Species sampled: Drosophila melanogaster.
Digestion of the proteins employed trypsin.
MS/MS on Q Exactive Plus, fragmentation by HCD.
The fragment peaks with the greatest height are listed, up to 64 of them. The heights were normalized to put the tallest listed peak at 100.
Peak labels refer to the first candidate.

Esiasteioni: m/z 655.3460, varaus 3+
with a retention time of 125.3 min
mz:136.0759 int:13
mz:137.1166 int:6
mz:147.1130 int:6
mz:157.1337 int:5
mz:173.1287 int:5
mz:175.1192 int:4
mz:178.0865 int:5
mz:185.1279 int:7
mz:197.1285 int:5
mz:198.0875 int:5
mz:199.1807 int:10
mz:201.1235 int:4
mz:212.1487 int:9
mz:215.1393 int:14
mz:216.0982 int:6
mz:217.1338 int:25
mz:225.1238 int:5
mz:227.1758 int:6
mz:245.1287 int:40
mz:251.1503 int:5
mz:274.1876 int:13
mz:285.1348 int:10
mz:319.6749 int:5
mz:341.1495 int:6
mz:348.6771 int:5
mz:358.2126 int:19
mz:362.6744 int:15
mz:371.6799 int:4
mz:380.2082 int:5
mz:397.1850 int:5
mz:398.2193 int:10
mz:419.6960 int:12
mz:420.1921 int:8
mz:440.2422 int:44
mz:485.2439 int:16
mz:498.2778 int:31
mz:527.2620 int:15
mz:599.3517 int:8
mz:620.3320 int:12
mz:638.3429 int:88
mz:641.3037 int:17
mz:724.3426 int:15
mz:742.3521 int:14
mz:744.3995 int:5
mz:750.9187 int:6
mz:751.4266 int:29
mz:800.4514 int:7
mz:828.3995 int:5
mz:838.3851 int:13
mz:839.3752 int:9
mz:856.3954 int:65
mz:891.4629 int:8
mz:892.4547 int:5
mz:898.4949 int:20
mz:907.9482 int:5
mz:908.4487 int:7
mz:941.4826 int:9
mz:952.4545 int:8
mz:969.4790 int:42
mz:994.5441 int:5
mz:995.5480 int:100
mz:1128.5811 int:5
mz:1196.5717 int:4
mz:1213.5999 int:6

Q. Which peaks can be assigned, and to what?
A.
| m/z | ion |
|---|---|
| 212.1487 | y2 |
| 440.2422 | y4 |
| 638.3429 | y6 |
| 319.6749 | y6(2+) |
| 751.4266 | y7 |
| 898.4949 | y8 |
| 995.5480 | y9 |
| 498.2778 | y9(2+) |
| 285.1348 | b2 |
| 398.2193 | b3 |
| 527.2620 | b4 |
| 641.3037 | b5 |
| 742.3521 | b6 |
| 371.6799 | b6(2+) |
| 856.3954 | b7 |
| 969.4790 | b8 |
| 485.2439 | b8(2+) |
| 1213.5999 | b10 |
| 137.1166 | y1-H2O |
| 620.3320 | y6-H2O |
| 380.2082 | b3-H2O |
| 724.3426 | b6-H2O |
| 362.6744 | b6-H2O(2+) |
| 838.3851 | b7-H2O |
| 839.3752 | b7-NH3 |
| 419.6960 | b7-H2O(2+) |
| 420.1921 | b7-NH3(2+) |
| 952.4545 | b8-NH3 |
| 1196.5717 | b10-NH3 |
| 828.3995 | a7 |
| 941.4826 | a8 |
| 198.0875 | internal-NT-H2O |
| 216.0982 | internal-NT |
| 217.1338 | internal-PF-CO |
| 245.1287 | internal-PF |
| 358.2126 | internal-LPF |

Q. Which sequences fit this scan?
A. HFIENTNLPFLPTPMGK(+8.01) (very strong, 99%)

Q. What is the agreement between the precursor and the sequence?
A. Theory gives m/z 655.3445; the error is then +2.3 ppm.